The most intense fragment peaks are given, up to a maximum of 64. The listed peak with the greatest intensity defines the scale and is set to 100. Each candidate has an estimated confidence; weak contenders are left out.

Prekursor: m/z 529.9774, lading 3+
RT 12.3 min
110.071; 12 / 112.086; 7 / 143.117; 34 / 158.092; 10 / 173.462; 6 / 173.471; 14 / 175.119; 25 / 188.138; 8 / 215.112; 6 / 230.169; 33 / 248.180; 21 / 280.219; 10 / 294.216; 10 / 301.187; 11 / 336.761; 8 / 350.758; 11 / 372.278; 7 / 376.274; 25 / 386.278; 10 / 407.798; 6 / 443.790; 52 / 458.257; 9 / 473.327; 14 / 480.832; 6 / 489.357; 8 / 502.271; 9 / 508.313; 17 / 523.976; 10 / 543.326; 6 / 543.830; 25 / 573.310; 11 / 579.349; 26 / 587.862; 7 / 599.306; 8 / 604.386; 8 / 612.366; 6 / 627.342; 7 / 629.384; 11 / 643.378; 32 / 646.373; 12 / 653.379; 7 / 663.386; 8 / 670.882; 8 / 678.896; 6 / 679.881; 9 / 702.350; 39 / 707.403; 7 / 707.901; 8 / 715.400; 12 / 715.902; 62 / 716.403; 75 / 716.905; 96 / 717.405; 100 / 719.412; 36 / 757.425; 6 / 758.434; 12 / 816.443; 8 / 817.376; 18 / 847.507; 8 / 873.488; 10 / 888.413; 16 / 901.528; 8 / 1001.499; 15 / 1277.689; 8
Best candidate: (tmt)-K(tmt)LADEAAQAGR, probability 99%
PTMs: a TMT 6/10/11-plex tag on the N-terminus and a TMT 6/10/11-plex tag on K1 | Chemical formula: C62[13C]8H120N18[15N]2O21 | Error: -2.7 ppm | Intensity explained: 36% | Cleavages seen: 10 of 10 | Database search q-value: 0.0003 | Residues the ladder does not order: none
Matched peaks:
175.12,y1+
502.27,y5+
573.31,y6+
702.35,y7+
817.38,y8+
888.41,y9+
1001.50,y10+
294.22,b1++
350.76,b2++
386.28,b3++
443.79,b4++
508.31,b5++
543.83,b6++
579.35,b7++
643.38,b8++
678.90,b9++
707.40,b10++
158.09,y1-NH3+
215.11,y2-NH3+
523.98,p-H2O+++
112.09,Imm-R-NH3
230.17,cleaved tag
707.90,b10++ isotope

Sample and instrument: Species sampled: Thermochaetoides thermophila. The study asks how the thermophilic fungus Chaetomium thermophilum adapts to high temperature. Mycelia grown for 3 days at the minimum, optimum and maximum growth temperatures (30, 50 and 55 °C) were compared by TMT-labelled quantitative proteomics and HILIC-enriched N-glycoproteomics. Proteins were cut into peptides with trypsin. Data were collected with HCD fragmentation on Q Exactive Plus.